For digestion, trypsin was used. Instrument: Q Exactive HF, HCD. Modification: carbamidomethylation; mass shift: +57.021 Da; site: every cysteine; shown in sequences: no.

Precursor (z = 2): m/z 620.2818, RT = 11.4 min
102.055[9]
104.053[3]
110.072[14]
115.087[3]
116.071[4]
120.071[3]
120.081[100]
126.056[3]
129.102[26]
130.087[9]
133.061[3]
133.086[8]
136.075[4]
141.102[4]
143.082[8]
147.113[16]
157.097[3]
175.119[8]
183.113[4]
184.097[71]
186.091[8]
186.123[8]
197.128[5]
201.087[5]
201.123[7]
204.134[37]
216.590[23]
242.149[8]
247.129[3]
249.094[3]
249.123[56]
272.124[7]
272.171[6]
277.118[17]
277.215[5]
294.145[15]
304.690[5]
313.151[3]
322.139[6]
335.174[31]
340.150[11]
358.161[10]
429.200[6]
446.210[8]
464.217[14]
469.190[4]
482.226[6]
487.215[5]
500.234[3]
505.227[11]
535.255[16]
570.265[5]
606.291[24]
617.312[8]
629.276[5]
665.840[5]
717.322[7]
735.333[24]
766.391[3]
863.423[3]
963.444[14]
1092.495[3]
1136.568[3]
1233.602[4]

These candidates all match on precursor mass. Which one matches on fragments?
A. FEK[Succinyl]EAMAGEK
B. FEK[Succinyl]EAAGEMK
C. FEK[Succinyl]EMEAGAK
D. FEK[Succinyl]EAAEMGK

D - FEK[Succinyl]EAAEMGK. Totals of matched b and y ions: 9 for A, 10 for B, 8 for C and 12 for D.

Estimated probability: 99%
Assigned peaks: y1 at 147.113; y2 at 204.134; y3 at 335.174; y4 at 464.217; y5 at 535.255; y6 at 606.291; y7 at 735.333; y8 at 963.444; y8^2 at 482.226; y9 at 1092.495; b2 at 277.118; b3 at 505.227; y1-H2O at 129.102; y1-NH3 at 130.087; y2-H2O at 186.123; y4-H2O at 446.210; y7-H2O at 717.322; b3-H2O at 487.215; a2 at 249.123; internal AA-CO at 115.087; internal AA at 143.082; internal EA at 201.087; internal EAA at 272.124; internal EK[Succinyl]-H2O at 340.150; internal EK[Succinyl] at 358.161; internal K[Succinyl]EA at 429.200; internal K[Succinyl]EAA at 500.234; imm E at 102.055; imm M at 104.053; imm F at 120.081